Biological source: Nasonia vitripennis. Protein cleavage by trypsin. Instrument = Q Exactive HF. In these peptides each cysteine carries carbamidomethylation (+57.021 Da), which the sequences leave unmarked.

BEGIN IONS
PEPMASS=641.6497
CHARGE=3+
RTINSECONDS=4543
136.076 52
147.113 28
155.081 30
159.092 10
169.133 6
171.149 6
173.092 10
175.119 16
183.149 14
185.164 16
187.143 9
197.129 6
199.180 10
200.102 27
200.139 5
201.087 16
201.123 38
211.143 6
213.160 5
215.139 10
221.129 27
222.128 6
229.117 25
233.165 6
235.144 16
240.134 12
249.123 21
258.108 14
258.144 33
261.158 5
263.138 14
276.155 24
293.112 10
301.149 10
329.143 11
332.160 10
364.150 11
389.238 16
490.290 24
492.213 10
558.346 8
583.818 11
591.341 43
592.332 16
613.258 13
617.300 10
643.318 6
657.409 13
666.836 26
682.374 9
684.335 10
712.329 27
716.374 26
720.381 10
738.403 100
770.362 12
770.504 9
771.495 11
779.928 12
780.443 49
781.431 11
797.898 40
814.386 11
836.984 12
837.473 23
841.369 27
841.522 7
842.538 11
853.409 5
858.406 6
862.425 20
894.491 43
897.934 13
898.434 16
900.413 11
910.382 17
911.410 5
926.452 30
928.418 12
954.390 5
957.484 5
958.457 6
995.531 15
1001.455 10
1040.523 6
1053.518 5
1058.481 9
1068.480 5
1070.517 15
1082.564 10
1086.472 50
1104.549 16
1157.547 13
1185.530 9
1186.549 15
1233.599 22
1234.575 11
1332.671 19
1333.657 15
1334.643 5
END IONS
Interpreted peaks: y1 +K at 147.113 | y2 +E at 276.155 | y3 +I at 389.238 | y4 +T at 490.290 | y5 +T at 591.341 | y6 +F at 738.403 | y7 +V at 837.473 | y8 +G at 894.491 | y9 +T at 995.531 | y10 +S at 1082.564 | y11 +E[+21.9819] at 1233.599 | y11^2 at 617.300 | y12 +V at 1332.671 | y12^2 at 666.836 | y13^2 +V at 716.374 | y14^2 +Y at 797.898 | y15^2 +E at 862.425 | y16^2 +A at 897.934 | y17^2 +G at 926.452 | b3 +AGA at 200.102 | b4 +E at 329.143 | b5 +Y at 492.213 | b8 +VVE[+21.9819] at 841.369 | b9 +S at 928.418 | b11 +TG at 1086.472 | b12 +V at 1185.530 | y2-H2O at 258.144 | y6-H2O at 720.381 | y15-H2O^2 at 853.409 | b9-H2O at 910.382 | b11-H2O at 1068.480 | a4 at 301.149 | a9 at 900.413 | a11 at 1058.481 | a12 at 1157.547 | int. AE-CO at 173.092 | int. TI-CO at 187.143 | int. TI-H2O at 197.129 | int. AE at 201.087 | int. TI at 215.139 | int. FT-CO at 221.129 | int. YV-CO at 235.144 | int. FT at 249.123 | int. GAE at 258.108 | int. YV at 263.138 | int. EY at 293.112 | int. AEY at 364.150 | imm(Y) at 136.076 | y16^2+i at 898.434
Match: AGAEYVVESTGVFTTIEK with a sodium ion in place of a proton (+21.982 Da); the site is not settled
Match confidence: fairly confident
Other possibilities: none close
Protein match: Glyceraldehyde-3-phosphate dehydrogenase (100118170, A0A7M7QU19); Organism: Nasonia vitripennis; Precursor neutral mass: 1921.927 Da